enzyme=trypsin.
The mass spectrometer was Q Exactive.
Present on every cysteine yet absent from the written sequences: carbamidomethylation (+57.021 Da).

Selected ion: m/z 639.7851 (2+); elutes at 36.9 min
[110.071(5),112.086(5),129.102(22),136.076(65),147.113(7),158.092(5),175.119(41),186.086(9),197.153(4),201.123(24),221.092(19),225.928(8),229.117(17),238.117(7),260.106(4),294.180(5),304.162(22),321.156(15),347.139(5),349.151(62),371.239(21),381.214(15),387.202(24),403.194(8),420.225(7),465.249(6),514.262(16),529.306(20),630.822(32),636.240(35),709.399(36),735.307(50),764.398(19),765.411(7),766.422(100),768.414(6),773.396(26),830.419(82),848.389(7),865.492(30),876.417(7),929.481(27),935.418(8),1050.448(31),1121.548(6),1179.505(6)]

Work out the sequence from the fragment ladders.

Precursor m/z 639.7851, charge 2+, neutral mass 1277.556 Da.

Reading the y ions from the C-terminus, with water plus a proton (19.018) as the start:
y1 175.119: +156.101 = R
y2 304.162: +129.043 = E
y? 636.240: +332.078 = a gap, left open
y? 735.307: +99.067 = V
y? 848.389: +113.082 = L/I
y? 935.418: +87.029 = S
y? 1050.448: +115.030 = D
y? 1179.505: +129.057 = E
The gap from the last y ion to the whole peptide (MH+) is 99.06, which corresponds to V

What the steps support is VEDSLV<gap 332.078>ER; they leave the rest open. L is written for L/I.

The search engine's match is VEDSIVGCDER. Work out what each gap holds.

- GC(cam)D: calculated 332.079, observed 332.078
Total: 1277.556 Da calculated, 1277.556 Da from the precursor.

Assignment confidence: 0.99
Identified fragments:
112.086 → imm. R-NH3
158.092 → y1-NH3
175.119 → y1
201.123 → a2
229.117 → b2
304.162 → y2
636.240 → y5
735.307 → y6
848.389 → y7
935.418 → y8
1050.448 → y9
1179.505 → y10
Probably co-isolated: YGQVGPM(ox)GTPVR, charge 2, m/z 639.32; its peaks: b2 221.092, b3 349.151, y3 371.239, y5 529.306, y7 773.396, y8 830.419, y9 929.481